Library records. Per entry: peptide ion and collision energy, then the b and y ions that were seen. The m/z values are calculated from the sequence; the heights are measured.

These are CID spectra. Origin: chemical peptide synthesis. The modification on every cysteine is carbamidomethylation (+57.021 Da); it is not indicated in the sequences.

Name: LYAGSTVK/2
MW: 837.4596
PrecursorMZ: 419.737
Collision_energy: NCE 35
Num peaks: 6
277.155 350 b2+
348.192 50 b3+
491.282 100 y5+
492.245 20 b5+
562.320 999 y6+
725.383 70 y7+

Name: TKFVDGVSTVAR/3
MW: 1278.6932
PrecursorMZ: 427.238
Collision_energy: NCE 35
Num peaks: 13
246.156 266 y2+
267.156 533 y5++
345.224 400 y3+
374.205 932 b7++
417.721 466 b8++
446.272 333 y4+
468.245 133 b9++
517.779 133 b10++
525.783 67 y10++
533.304 999 y5+
591.314 67 b5+
648.335 133 b6+
747.404 333 b7+

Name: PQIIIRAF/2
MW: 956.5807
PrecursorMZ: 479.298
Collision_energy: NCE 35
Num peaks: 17
166.086 50 y1+
226.119 619 b2+
237.123 10 y2+
310.200 10 y5++
339.203 310 b3+
361.240 120 b6++
393.224 110 y3+
396.758 180 b7++
430.771 20 y7++
452.287 110 b4+
506.309 190 y4+
565.371 40 b5+
619.393 569 y5+
721.472 20 b6+
732.477 999 y6+
792.509 60 b7+
860.535 70 y7+

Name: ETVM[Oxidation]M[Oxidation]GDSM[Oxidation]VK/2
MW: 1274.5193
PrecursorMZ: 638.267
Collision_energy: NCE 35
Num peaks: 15
246.181 151 y2+
393.217 121 y3+
473.688 999 y8++
480.249 394 y4+
523.222 605 y9++
573.746 151 y10++
595.276 182 y5+
624.237 61 b5+
652.297 605 y6+
796.285 91 b7+
799.332 696 y7+
946.368 363 y8+
1030.353 91 b9+
1045.436 91 y9+
1129.421 151 b10+

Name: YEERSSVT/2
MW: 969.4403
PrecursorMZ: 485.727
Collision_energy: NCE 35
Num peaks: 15
219.134 60 y2+
293.113 300 b2+
339.674 10 y6++
376.664 40 b6++
393.198 20 y4+
404.196 20 y7++
422.156 50 b3+
426.198 500 b7++
549.299 80 y5+
578.257 70 b4+
665.289 50 b5+
678.342 549 y6+
752.321 190 b6+
807.384 40 y7+
851.389 999 b7+

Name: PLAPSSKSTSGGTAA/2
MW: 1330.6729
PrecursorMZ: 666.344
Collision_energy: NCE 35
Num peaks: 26
211.144 150 b2+
282.181 440 b3+
379.234 20 b4+
463.215 50 y6+
466.266 30 b5+
525.757 170 y12++
535.777 40 b12++
553.298 60 b6+
561.275 430 y13++
564.262 50 y7+
586.301 170 b13++
617.817 260 y14++
621.820 280 b14++
651.294 60 y8+
681.393 60 b7+
768.425 40 b8+
779.389 30 y9+
866.421 60 y10+
869.473 80 b9+
953.453 60 y11+
956.505 80 b10+
1013.526 40 b11+
1050.506 999 y12+
1070.548 40 b12+
1121.543 400 y13+
1171.595 20 b13+

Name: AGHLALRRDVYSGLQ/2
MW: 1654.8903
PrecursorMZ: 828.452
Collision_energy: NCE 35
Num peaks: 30
260.160 28 y2+
266.125 113 b3+
317.182 28 y3+
379.209 113 b4+
404.214 70 y4+
438.270 84 b8++
450.246 113 b5+
495.783 999 b9++
545.317 113 b10++
563.330 113 b6+
567.277 70 y5+
626.849 197 b11++
639.352 70 y11++
666.346 127 y6+
670.365 183 b12++
695.894 113 y12++
698.876 535 b13++
719.431 295 b7+
755.418 830 b14++
764.423 844 y13++
781.373 28 y7+
792.934 56 y14++
875.532 98 b8+
937.474 197 y8+
990.559 324 b9+
1089.628 56 b10+
1093.575 42 y9+
1206.659 14 y10+
1252.691 14 b11+
1277.696 28 y11+

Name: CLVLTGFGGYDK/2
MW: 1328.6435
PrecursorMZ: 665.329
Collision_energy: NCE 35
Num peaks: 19
262.140 20 y2+
274.122 300 b2+
373.190 749 b3+
425.203 30 y3+
482.225 60 y4+
486.274 160 b4+
539.246 160 y5+
587.322 170 b5+
644.344 40 b6+
686.314 120 y6+
743.336 669 y7+
791.412 60 b7+
844.384 749 y8+
848.433 30 b8+
905.455 20 b9+
957.468 999 y9+
1056.536 699 y10+
1068.518 30 b10+
1183.545 40 b11+

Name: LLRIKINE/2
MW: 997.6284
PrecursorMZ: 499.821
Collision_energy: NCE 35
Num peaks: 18
148.060 28 y1+
227.175 113 b2+
248.684 14 b4++
252.145 28 y4++
262.103 549 y2+
312.731 28 b5++
369.273 689 b6++
375.187 211 y3+
383.277 478 b3+
386.737 183 y6++
426.295 760 b7++
443.279 492 y7++
616.366 183 y5+
624.456 900 b5+
737.540 999 b6+
772.468 169 y6+
851.583 127 b7+
885.552 42 y7+

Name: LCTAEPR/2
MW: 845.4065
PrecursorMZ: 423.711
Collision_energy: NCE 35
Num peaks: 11
175.119 20 y1+
272.172 350 y2+
274.122 480 b2+
367.169 160 y6++
375.170 90 b3+
401.214 80 y3+
446.207 30 b4+
472.251 180 y4+
573.299 999 y5+
575.249 120 b5+
733.330 50 y6+

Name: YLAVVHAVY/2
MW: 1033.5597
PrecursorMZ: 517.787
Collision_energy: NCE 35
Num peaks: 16
182.081 210 y1+
277.155 390 b2+
281.150 20 y2+
348.192 130 b3+
377.716 60 b7++
427.250 240 b8++
447.260 110 b4+
489.246 70 y4+
546.329 30 b5+
588.314 210 y5+
683.388 30 b6+
687.382 170 y6+
754.425 80 b7+
758.420 999 y7+
853.493 749 b8+
871.504 20 y8+

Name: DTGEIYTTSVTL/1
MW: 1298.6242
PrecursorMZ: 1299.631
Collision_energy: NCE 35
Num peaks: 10
516.230 28 b5+
621.345 55 y6+
679.293 83 b6+
780.341 166 b7+
784.409 111 y7+
881.389 472 b8+
897.493 28 y8+
968.421 250 b9+
1067.489 999 b10+
1168.537 833 b11+